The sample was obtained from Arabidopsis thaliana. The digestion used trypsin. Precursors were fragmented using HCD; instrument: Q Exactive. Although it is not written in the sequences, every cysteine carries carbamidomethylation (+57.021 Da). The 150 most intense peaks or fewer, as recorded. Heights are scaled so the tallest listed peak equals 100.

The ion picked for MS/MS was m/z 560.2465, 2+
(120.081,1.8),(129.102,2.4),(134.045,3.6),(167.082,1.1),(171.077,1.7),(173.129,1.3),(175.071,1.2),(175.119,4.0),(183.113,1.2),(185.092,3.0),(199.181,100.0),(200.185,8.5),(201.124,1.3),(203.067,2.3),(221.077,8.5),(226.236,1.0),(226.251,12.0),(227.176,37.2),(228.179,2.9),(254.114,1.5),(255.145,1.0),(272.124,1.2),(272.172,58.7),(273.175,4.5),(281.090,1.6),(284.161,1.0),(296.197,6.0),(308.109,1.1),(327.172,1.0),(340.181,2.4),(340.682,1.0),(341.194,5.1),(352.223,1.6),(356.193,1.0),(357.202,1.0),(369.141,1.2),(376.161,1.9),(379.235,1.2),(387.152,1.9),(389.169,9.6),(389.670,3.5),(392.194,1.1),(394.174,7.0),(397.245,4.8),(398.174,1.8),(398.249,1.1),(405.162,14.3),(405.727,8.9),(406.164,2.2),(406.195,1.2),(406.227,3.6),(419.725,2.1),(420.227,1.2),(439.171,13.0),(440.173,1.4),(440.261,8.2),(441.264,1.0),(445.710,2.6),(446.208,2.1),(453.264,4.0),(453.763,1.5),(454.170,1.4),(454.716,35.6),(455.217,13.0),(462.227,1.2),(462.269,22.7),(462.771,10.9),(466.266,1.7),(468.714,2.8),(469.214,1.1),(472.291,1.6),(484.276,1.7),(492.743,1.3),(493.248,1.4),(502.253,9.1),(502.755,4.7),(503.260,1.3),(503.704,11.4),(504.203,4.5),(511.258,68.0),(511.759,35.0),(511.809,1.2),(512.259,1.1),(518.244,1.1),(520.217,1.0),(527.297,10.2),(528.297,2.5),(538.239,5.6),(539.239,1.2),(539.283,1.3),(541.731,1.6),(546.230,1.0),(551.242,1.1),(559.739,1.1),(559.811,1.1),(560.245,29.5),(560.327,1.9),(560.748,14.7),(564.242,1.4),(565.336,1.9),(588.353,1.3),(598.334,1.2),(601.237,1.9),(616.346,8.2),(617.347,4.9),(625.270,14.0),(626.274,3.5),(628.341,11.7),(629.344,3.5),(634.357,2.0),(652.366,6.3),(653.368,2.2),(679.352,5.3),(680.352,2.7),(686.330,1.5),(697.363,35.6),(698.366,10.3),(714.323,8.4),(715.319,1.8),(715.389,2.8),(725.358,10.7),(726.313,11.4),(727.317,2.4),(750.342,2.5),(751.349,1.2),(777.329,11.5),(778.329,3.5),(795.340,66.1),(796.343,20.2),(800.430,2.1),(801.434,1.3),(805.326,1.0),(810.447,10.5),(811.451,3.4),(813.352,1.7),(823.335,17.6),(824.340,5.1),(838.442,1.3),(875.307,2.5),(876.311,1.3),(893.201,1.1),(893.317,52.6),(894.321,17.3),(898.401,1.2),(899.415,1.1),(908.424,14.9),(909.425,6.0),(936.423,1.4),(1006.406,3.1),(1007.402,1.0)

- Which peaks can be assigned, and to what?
  y1 +R (175.119); y2 +P (272.172); y3 +S(ph) (439.171); y4 +V (538.239); y5 +S (625.270); y6 +T (726.313); y7 +S(ph) (893.317); y8 +I (1006.406); y8 2+ (503.704); b2 +II (227.176); b3 +S(ph) (394.174); y2-NH3 (255.145); y3-H3PO4 (341.194); y4-H3PO4 (440.261); y5-H3PO4 (527.297); y6-H3PO4 (628.341); y7-H3PO4 (795.340); y7-H2O (875.307); y7-H3PO4 2+ (398.174); y8-H3PO4 (908.424); y8-H3PO4 2+ (454.716); b3-H3PO4 (296.197); b3-H2O (376.161); b4-H3PO4 (397.245); b5-H3PO4 (484.276); b5-H2O (564.242); b7-H3PO4 (750.342); a2 (199.181); precursor-H3PO4 2+ (511.258); precursor-H2O 2+ (551.242); precursor 2+ (560.245); int. IS(ph) (281.090); a2 M+1 (200.185); b2 M+1 (228.179); y2 M+1 (273.175); b4-H3PO4 M+1 (398.249); y3 M+1 (440.173); y4-H3PO4 M+1 (441.264); y8-H3PO4 2+ M+1 (455.217); y8 2+ M+1 (504.203); precursor-H3PO4 2+ M+1 (511.759); precursor-H3PO4 2+ M+2 (512.259); y5-H3PO4 M+1 (528.297); y4 M+1 (539.239); precursor 2+ M+1 (560.748); y5 M+1 (626.274); y6-H3PO4 M+1 (629.344); y6 M+1 (727.317); b7-H3PO4 M+1 (751.349); y7-H3PO4 M+1 (796.343); y7-H2O M+1 (876.311); y7 M+1 (894.321); y8-H3PO4 M+1 (909.425); y8 M+1 (1007.402)

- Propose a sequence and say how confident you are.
    IIS(ph)TSVS(ph)PR	0.99

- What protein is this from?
  (thale cress) hypothetical protein (At1g16520, A0A178W1A5), residues 202 to 210.

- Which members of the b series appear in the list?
  b2 and b3.

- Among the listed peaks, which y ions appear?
  y1, y2, y3, y4, y5, y6, y7 and y8.